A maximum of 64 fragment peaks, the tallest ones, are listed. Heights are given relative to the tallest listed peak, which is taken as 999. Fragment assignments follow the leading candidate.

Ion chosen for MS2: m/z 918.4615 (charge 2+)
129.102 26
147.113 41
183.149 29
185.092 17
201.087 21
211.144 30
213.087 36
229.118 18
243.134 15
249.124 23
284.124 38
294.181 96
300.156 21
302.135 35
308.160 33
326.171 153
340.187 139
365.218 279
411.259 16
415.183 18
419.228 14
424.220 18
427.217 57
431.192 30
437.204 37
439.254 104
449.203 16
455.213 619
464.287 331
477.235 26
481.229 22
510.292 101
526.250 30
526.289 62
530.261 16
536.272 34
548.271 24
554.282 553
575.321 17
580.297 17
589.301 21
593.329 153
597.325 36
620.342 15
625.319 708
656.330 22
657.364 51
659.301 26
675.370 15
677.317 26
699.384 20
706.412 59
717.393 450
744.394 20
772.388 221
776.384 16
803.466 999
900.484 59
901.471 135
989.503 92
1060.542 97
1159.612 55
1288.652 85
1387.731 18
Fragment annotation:
- y1 +K, 147.11
- y2 +F, 294.18
- y5 +PTQ, 620.34
- y6 +P, 717.39
- y9 +SGQ, 989.50
- y10 +A, 1060.54
- y11 +V, 1159.61
- y12 +E, 1288.65
- y13 +V, 1387.73
- b2 +AE, 201.09
- b3 +T, 302.14
- b4 +F, 449.20
- b5 +V, 548.27
- b6 +E, 677.32
- b7 +V, 776.38
- y1-H2O, 129.10
- y6-H2O, 699.38
- b3-H2O, 284.12
- b4-H2O, 431.19
- b5-H2O, 530.26
- b6-H2O, 659.30
Possible sequences:
1. AETFVEVASGQPPTQFK: 99%
Mods: none
Elemental formula: C83H126N20O27
Precursor error: -0.9 ppm
Explained intensity: 19%
Cleavages seen: 11 of 16
Source protein: Uncharacterized protein (NVIE_027290, A0A060HPE4)
Position in protein: 291-307
Observed mass: 1834.908 Da
Stretches of unproven order: A1-E2, S9-Q11, P13-Q15

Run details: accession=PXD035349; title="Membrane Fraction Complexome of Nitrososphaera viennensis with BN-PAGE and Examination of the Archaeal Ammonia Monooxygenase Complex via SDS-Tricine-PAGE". Taxonomy: Nitrososphaera viennensis EN76. The study characterises the membrane protein complexes of the ammonia-oxidizing archaeon Nitrososphaera viennensis to determine the subunit composition of the ammonia monooxygenase (AMO) complex. Membrane proteins from bioreactor-grown cells were separated by blue native PAGE, and gel bands were analysed by proteomics. The main AMO band was further resolved by SDS-Tricine-PAGE, and an AmoC band was digested with trypsin, chymotrypsin or GluC to distinguish AmoC homologs. Membrane fractions were isolated by ultracentrifugation, solubilised with DDM and separated by 3-12% BN-PAGE or 15% SDS-Tricine-PAGE. Gel bands were reduced, alkylated and digested with trypsin, chymotrypsin or GluC, then desalted on C18 StageTips. Analysis by nanoLC-MS/MS on a Q Exactive HF-X with HCD. Sample details: strain: EN76; material: membrane fraction; medium: freshwater medium with ammonium chloride and pyruvate; setting: continuous bioreactor culture; extract: n-dodecyl-beta-D-maltoside solubilised membrane proteins, gel bands. Enzyme used for proteolysis: trypsin. Note that fragments of known charge are reported as if singly charged.